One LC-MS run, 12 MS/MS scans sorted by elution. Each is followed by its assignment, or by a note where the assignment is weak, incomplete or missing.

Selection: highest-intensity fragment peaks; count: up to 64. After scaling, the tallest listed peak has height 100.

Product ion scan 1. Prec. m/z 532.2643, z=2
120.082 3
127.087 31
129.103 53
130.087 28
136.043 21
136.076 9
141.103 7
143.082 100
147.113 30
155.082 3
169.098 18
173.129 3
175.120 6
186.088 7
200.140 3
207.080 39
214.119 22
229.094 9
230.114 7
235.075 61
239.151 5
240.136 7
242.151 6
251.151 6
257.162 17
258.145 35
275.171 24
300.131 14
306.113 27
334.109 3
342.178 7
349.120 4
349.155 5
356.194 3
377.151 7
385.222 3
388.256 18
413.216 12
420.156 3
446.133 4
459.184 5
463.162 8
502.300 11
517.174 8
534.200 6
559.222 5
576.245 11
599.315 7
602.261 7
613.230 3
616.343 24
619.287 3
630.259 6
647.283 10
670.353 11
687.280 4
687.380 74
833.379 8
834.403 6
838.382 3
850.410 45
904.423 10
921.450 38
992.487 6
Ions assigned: y(1)-H2O at 129.103, y(1)-NH3 at 130.087, b(2) at 143.082, y(1) at 147.113, internal AN at 186.088, internal AM(+31.99)-CO at 207.080, b(3) at 214.119, internal NN at 229.094, internal AM(+31.99) at 235.075, internal LQ at 242.151, y(2)-H2O at 257.162, y(2)-NH3 at 258.145, y(2) at 275.171, internal ANN at 300.131, internal AAM(+31.99) at 306.113, internal NNL at 342.178, internal M(+31.99)AN at 349.120, a(4) at 349.155, internal NLQ at 356.194, b(4) at 377.151, y(3) at 388.256, internal ANNL at 413.216, internal AM(+31.99)AN at 420.156, internal M(+31.99)ANN at 463.162, y(4) at 502.300, y(5)-NH3 at 599.315, y(5) at 616.343, y(6)-NH3 at 670.353, y(6) at 687.380, y(7)-NH3 at 833.379, y(7) at 850.410, y(8)-NH3 at 904.423, y(8) at 921.450, y(9) at 992.487
Peptide call: AAAM(+31.99)ANNLQK
Confidence: good
Next best: none found
Share of listed intensity explained: 78%

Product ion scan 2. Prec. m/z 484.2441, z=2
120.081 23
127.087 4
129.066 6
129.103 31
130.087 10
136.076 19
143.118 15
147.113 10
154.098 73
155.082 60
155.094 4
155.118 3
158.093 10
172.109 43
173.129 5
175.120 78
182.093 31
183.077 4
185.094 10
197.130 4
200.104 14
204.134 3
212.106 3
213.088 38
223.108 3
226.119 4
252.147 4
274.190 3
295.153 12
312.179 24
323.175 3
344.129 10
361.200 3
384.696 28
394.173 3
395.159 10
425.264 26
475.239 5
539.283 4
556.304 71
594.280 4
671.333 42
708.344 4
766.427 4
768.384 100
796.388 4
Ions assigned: y(1)-NH3 at 158.093, a(2) at 172.109, y(1) at 175.120, b(2)-H2O at 182.093, b(2)-NH3 at 183.077, internal PD-CO at 185.094, b(2) at 200.104, internal PD at 213.088, y(2)-NH3 at 295.153, y(2) at 312.179, internal PDM at 344.129, y(6)^2+ at 384.696, b(4)-H2O at 394.173, b(4)-NH3 at 395.159, y(3) at 425.264, precursor-H2O^2+ at 475.239, y(4)-NH3 at 539.283, y(4) at 556.304, y(5) at 671.333, y(6) at 768.384
Peptide call: QAPDMLHR
Confidence: firm
Next best: none found
Share of listed intensity explained: 65%; Cleavage: one end was not made by the enzyme

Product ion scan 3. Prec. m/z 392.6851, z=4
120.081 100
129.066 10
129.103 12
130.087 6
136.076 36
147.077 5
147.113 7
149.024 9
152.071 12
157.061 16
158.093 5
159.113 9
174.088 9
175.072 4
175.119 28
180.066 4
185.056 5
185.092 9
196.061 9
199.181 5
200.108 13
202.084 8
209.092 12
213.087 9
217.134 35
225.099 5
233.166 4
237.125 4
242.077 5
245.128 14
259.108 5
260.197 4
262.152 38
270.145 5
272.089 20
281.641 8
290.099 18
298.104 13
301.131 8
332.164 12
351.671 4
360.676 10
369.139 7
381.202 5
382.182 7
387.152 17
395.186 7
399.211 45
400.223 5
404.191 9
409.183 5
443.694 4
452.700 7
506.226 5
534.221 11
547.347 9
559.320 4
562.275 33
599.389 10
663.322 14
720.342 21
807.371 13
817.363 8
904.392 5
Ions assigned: imm. F at 120.081, imm. Y at 136.076, a(2) at 147.077, b(2)-H2O at 157.061, y(1)-NH3 at 158.093, internal NS-CO at 174.088, b(2) at 175.072, y(1) at 175.119, internal DP-CO at 185.092, y(3)^2+ at 200.108, internal NS at 202.084, internal DP at 213.087, internal HS at 225.099, y(2)-NH3 at 245.128, y(2) at 262.152, b(3)-H2O at 272.089, y(4)^2+ at 281.641, b(3) at 290.099, internal YH at 301.131, y(5)^2+ at 332.164, y(6)-H2O^2+ at 351.671, y(6)^2+ at 360.676, b(4)-H2O at 369.139, y(3)-H2O at 381.202, y(3)-NH3 at 382.182, b(4) at 387.152, y(7)-H2O^2+ at 395.186, y(3) at 399.211, y(7)^2+ at 404.191, y(8)-NH3^2+ at 452.700, a(5) at 506.226, b(5) at 534.221, y(4) at 562.275, y(5) at 663.322, y(6) at 720.342, y(7) at 807.371, y(8)-NH3 at 904.392
Peptide call: SSDPFLNSGTYHSR
Confidence: firm
Next best: none found
Share of listed intensity explained: 73%; Cleavage: one end was not made by the enzyme

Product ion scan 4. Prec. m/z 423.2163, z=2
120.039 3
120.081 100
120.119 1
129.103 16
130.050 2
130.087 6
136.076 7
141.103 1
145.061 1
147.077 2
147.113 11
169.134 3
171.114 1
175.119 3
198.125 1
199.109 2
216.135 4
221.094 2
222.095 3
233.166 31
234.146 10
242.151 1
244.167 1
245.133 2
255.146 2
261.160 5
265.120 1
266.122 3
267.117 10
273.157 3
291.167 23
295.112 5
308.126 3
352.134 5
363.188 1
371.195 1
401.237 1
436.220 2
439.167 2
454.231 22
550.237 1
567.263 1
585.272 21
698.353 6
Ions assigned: imm. F at 120.081, y(1)-H2O at 129.103, y(1)-NH3 at 130.087, imm. Y at 136.076, internal GS at 145.061, y(1) at 147.113, y(2)-H2O at 216.135, internal YG at 221.094, a(2) at 233.166, y(2) at 234.146, internal LM at 245.133, b(2) at 261.160, internal MY-CO at 267.117, y(3)-H2O at 273.157, y(3) at 291.167, internal MY at 295.112, internal YGS at 308.126, internal MYG at 352.134, y(4)-H2O at 436.220, internal MYGS at 439.167, y(4) at 454.231, y(5)-H2O at 567.263, y(5) at 585.272, y(6) at 698.353
Peptide call: FLMYGSK
Confidence: firm
Next best: none found
Share of listed intensity explained: 89%

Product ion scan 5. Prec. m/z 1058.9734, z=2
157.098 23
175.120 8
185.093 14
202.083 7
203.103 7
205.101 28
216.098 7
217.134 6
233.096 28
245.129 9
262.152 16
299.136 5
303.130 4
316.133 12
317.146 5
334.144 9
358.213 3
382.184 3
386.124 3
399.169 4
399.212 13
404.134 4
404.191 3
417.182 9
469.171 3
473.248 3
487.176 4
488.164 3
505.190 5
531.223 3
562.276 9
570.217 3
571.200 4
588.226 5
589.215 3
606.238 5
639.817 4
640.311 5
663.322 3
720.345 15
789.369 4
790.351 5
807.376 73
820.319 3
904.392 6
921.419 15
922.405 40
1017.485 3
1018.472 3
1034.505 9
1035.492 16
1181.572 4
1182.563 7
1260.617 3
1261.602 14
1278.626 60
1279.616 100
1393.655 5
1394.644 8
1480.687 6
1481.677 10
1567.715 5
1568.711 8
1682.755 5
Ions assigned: y(1) at 175.120, internal TT-H2O at 185.093, internal NS at 202.083, internal TT at 203.103, a(2) at 205.101, internal TN at 216.098, b(2) at 233.096, y(2)-NH3 at 245.129, y(2) at 262.152, internal TTN-H2O at 299.136, internal TNS at 303.130, b(3)-H2O at 316.133, internal TTN at 317.146, b(3) at 334.144, internal PFL at 358.213, y(3)-NH3 at 382.184, y(3) at 399.212, b(4)-H2O at 417.182, b(5)-H2O at 531.223, y(4) at 562.276, y(11)^2+ at 640.311, y(5) at 663.322, y(6) at 720.345, y(7)-H2O at 789.369, y(7)-NH3 at 790.351, y(7) at 807.376, b(8)-H2O at 820.319, y(8)-H2O at 904.392, y(8) at 922.405, y(9)-H2O at 1017.485, y(9)-NH3 at 1018.472, y(9) at 1035.492, y(10) at 1182.563, y(11)-H2O at 1261.602, y(11) at 1279.616, y(12) at 1394.644, y(13) at 1481.677, y(14) at 1568.711, y(15) at 1682.755
Peptide call: TMTTNSSDPFLN(+0.98)SGTYHSR
Confidence: good
Next best: TMTTNSSDPFLNSGTYHSR with an M+1 precursor (speculative)
Share of listed intensity explained: 73%

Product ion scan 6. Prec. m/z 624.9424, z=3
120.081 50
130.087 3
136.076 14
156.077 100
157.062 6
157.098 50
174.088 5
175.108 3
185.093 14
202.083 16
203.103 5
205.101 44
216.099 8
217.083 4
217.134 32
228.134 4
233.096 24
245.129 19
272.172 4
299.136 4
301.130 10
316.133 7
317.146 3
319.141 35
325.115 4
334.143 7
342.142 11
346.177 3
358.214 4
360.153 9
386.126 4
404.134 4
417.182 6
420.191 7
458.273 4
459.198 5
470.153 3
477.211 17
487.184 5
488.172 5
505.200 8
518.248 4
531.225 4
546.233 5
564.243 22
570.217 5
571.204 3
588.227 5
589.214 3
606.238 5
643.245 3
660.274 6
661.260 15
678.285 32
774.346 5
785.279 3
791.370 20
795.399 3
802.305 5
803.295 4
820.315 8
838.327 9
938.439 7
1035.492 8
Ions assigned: imm. F at 120.081, imm. Y at 136.076, y(1) at 156.077, internal NS-CO at 174.088, internal TT-CO at 175.108, internal TT-H2O at 185.093, internal NS at 202.083, internal TT at 203.103, a(2) at 205.101, internal TN at 216.099, internal PF-CO at 217.134, internal LN at 228.134, b(2) at 233.096, internal PF at 245.129, internal TTN-H2O at 299.136, y(2)-H2O at 301.130, b(3)-H2O at 316.133, internal TTN at 317.146, y(2) at 319.141, b(3) at 334.143, internal PFL at 358.214, internal DPF at 360.153, b(4)-H2O at 417.182, y(3) at 420.191, y(4)-H2O at 459.198, y(4) at 477.211, y(9)^2+ at 518.248, b(5)-H2O at 531.225, y(5)-H2O at 546.233, y(5) at 564.243, y(6)-H2O at 660.274, y(6)-NH3 at 661.260, y(6) at 678.285, y(7)-NH3 at 774.346, y(7) at 791.370, b(8)-H2O at 820.315, b(8) at 838.327, y(8) at 938.439, y(9) at 1035.492
Peptide call: TMTTNSSDPFLNSGTYH
Confidence: firm
Next best: none found
Share of listed intensity explained: 79%; Cleavage: one end was not made by the enzyme

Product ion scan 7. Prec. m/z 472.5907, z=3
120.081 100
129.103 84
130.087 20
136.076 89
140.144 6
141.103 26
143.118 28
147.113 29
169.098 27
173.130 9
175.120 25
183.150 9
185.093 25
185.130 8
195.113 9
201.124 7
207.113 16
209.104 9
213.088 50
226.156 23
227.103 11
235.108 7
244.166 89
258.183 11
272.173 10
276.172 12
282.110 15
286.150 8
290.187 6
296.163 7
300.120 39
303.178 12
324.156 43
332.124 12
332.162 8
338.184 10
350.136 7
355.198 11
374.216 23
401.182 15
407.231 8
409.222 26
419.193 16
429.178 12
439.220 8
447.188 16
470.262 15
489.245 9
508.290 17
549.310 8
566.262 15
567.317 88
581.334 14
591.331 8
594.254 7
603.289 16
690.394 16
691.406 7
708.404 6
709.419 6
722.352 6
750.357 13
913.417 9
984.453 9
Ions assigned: imm. F at 120.081, y(1)-H2O at 129.103, y(1)-NH3 at 130.087, y(1) at 147.113, a(2) at 183.150, y(2)-H2O at 226.156, y(2) at 244.166, internal PDS-H2O at 282.110, internal PDS at 300.120, internal PPE at 324.156, internal DSF-H2O at 332.124, internal DSF at 350.136, y(3)-H2O at 355.198, internal PDSF at 447.188, y(4) at 470.262, y(5)-H2O at 549.310, y(5) at 567.317, internal PDSFF at 594.254
Peptide call: LPDSFFK(+14.02)PPEPK
Confidence: speculative
Next best: none found

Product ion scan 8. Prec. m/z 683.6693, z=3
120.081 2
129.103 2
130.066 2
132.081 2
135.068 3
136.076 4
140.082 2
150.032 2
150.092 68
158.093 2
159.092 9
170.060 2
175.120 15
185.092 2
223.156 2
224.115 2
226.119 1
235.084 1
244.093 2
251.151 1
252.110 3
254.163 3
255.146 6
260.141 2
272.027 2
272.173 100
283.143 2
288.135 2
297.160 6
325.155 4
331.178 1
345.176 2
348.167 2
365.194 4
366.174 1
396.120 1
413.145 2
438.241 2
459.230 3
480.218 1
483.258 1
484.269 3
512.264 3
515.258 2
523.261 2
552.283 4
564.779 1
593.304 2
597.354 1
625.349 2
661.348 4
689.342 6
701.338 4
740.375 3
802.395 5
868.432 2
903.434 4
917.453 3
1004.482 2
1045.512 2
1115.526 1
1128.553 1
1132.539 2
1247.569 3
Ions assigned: no assignments
Peptide call: no confident match

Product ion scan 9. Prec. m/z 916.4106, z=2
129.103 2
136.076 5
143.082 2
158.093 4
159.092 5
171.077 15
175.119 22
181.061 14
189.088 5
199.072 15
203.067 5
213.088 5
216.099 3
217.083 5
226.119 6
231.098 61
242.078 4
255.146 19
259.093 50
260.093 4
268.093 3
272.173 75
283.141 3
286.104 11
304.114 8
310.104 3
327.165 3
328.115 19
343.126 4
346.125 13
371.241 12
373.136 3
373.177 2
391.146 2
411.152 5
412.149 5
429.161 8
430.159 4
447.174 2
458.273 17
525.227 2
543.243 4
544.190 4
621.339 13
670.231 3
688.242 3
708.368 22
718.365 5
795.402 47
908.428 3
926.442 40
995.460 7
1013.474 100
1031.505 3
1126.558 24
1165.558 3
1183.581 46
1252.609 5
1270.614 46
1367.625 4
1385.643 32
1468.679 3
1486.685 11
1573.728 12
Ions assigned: no assignments
Peptide call: no confident match

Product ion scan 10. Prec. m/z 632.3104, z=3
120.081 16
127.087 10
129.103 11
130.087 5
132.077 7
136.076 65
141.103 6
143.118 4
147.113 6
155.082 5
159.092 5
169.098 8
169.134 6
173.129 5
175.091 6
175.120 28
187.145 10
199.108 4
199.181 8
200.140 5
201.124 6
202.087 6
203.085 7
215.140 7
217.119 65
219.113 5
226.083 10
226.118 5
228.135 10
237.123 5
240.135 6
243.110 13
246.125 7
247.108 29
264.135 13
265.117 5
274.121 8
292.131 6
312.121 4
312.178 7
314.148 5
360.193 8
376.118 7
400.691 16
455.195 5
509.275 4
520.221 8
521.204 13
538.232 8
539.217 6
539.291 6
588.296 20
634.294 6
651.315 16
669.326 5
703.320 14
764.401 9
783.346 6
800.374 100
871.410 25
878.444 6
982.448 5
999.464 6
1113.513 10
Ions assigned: imm. Y at 136.076, internal AP-CO at 141.103, internal AP at 169.098, y(1) at 175.120, internal TL-CO at 187.145, internal LN-CO at 200.140, internal TL at 215.140, internal LN at 228.135, internal YT-CO at 237.123, internal NQ at 243.110, internal YT-H2O at 247.108, a(2) at 264.135, internal YT at 265.117, b(2)-H2O at 274.121, b(2) at 292.131, y(2) at 312.178, internal NQA at 314.148, internal PDM(+31.99) at 376.118, y(6)^2+ at 400.691, b(3) at 455.195, b(4)-H2O at 538.232, b(4)-NH3 at 539.217, y(4) at 588.296, b(5)-H2O at 651.315, b(5) at 669.326, y(5) at 703.320, b(6)-H2O at 764.401, y(6)-NH3 at 783.346, y(6) at 800.374, y(7) at 871.410, b(7)-H2O at 878.444, y(8)-NH3 at 982.448, y(8) at 999.464, y(9) at 1113.513
Peptide call: QYYTLLNQAPDM(+31.99)LHR
Confidence: good
Next best: none found
Share of listed intensity explained: 65%

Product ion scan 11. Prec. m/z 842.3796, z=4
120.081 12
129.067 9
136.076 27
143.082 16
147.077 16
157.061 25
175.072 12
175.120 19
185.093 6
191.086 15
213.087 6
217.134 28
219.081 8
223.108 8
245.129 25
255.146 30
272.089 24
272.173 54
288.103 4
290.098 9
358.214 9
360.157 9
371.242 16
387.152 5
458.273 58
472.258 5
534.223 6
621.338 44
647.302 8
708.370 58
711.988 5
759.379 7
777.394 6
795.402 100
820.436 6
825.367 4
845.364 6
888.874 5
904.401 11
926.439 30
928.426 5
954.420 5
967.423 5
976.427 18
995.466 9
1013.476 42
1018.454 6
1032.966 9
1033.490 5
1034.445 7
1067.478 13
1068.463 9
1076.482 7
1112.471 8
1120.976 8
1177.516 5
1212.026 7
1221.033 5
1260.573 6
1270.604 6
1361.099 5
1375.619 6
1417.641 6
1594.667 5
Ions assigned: imm. F at 120.081, imm. Y at 136.076, a(2) at 147.077, b(2)-H2O at 157.061, b(2) at 175.072, y(1) at 175.120, internal DP-CO at 185.093, internal SM-CO at 191.086, internal DP at 213.087, internal PF-CO at 217.134, internal SM at 219.081, internal PF at 245.129, y(2)-NH3 at 255.146, b(3)-H2O at 272.089, y(2) at 272.173, b(3) at 290.098, internal PFL at 358.214, internal DPF at 360.157, y(3) at 371.242, b(4) at 387.152, y(4) at 458.273, internal PFLN at 472.258, b(5) at 534.223, y(5) at 621.338, b(6) at 647.302, y(6) at 708.370, y(7)-H2O at 777.394, y(7) at 795.402, b(16)-NH3^2+ at 888.874, y(8) at 926.439, y(9)-H2O at 995.466, y(9) at 1013.476, b(21)^2+ at 1120.976, b(22)^2+ at 1177.516, b(23)-H2O^2+ at 1212.026, b(23)^2+ at 1221.033, y(12) at 1270.604
Peptide call: SSDPFLNSGTYHSRDESTDSGLSMSSYSVPR
Confidence: firm
Next best: none found
Share of listed intensity explained: 79%; Cleavage: one end was not made by the enzyme

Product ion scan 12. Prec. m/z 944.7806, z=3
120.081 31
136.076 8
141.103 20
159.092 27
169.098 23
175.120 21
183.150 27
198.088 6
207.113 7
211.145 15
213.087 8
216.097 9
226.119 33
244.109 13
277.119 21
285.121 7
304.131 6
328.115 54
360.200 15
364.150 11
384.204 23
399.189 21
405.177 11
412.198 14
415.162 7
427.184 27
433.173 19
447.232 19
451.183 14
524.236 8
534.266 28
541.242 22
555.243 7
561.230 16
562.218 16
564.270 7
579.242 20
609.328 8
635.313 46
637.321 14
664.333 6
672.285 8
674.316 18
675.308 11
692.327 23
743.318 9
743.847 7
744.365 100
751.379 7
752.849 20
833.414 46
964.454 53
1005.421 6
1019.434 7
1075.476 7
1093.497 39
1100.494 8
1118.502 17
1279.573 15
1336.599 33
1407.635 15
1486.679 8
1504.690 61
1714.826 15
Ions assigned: no assignments
Peptide call: unknown

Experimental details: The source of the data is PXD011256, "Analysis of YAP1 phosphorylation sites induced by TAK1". The sample derives from Homo sapiens. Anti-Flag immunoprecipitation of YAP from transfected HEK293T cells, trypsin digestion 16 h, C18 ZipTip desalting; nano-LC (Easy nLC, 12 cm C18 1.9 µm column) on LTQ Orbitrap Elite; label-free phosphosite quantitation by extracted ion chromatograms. Sample conditions: strain: HEK293T; material: cells; genotype: Flag-YAP with HA-TAK1 overexpression; extract: anti-Flag immunoprecipitate (YAP). Proteins were proteolysed with trypsin. Instrument: LTQ Orbitrap Elite (fragmentation by HCD).